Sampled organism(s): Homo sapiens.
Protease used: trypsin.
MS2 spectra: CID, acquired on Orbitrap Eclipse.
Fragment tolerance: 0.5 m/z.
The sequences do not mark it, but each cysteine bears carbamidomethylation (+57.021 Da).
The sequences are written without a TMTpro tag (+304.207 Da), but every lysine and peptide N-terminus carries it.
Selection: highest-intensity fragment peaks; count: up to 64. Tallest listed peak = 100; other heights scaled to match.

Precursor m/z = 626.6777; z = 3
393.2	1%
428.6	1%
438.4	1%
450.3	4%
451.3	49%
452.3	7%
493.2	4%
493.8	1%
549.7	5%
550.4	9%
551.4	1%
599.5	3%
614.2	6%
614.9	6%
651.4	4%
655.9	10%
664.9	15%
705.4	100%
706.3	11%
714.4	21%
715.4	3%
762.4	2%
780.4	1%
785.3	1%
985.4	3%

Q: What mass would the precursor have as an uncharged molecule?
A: Result 1877.011 Da; calc: (m/z − 1.00728) × 3.

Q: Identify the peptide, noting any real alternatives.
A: FDAM(+15.99)AELETVK (confidence 99%)

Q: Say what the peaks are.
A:
m/z 451.3: y1+
m/z 493.2: b6++
m/z 549.7: b7++
m/z 550.4: y2+
m/z 551.4: y2+ isotope
m/z 614.2: b8++
m/z 651.4: y3+
m/z 655.9: b9-H2O++
m/z 664.9: b9++
m/z 705.4: b10-H2O++
m/z 714.4: b10++
m/z 762.4: y4-H2O+
m/z 780.4: y4+
m/z 785.3: b4+
m/z 985.4: b6+

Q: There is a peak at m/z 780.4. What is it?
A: m/z 780.4 is assigned as y4+, that is, the last 4 residues (ETVK), charge 1+.

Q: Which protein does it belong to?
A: Retinol-binding protein 3 (RBP3, P10745), residues 748 to 758.

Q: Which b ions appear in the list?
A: b4, b6, b7, b8, b9 and b10.

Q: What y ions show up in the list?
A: y1, y2, y3 and y4.